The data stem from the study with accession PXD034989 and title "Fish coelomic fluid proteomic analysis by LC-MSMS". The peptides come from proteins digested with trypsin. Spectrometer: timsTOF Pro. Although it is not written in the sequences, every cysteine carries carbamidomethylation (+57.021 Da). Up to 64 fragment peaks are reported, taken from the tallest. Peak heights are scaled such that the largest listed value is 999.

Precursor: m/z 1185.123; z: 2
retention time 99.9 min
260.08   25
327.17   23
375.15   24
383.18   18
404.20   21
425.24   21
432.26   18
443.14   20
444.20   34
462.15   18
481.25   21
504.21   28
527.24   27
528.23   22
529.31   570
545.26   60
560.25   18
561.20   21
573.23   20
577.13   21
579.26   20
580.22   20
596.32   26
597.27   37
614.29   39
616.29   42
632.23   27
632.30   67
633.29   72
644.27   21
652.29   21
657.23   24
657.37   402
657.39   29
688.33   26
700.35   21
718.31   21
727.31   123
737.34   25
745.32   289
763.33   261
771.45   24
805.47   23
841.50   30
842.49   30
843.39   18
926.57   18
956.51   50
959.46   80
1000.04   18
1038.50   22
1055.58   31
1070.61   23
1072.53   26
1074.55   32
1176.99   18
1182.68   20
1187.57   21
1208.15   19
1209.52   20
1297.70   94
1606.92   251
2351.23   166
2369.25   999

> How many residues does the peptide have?
23 residues long.

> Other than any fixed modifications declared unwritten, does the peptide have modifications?
Nope.

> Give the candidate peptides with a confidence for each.
DGSIATSMPVLDLIDAIQPGSIR - 99%

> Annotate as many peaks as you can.
260.08 → b3
425.24 → PVLD internal
432.26 → y4
444.20 → b5
527.24 → b6-H2O
529.31 → y5
545.26 → b6
614.29 → b7-H2O
632.30 → b7
657.37 → y6
745.32 → b8-H2O
763.33 → b8
841.50 → y8
956.51 → y9
959.46 → b10
1055.58 → y20++
1072.53 → b11
1182.68 → y11
1187.57 → b12
1297.70 → y12
1606.92 → y15
2369.25 → precursor

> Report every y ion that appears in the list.
y4, y5, y6, y8, y9, y11, y12, y15 and y20.

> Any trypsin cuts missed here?
No.

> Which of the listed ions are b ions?
b3, b5, b6, b7, b8, b10, b11 and b12.

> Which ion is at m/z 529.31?
The ion y5 gives the peak at m/z 529.31; it corresponds to the last 5 residues (PGSIR), charge 1+.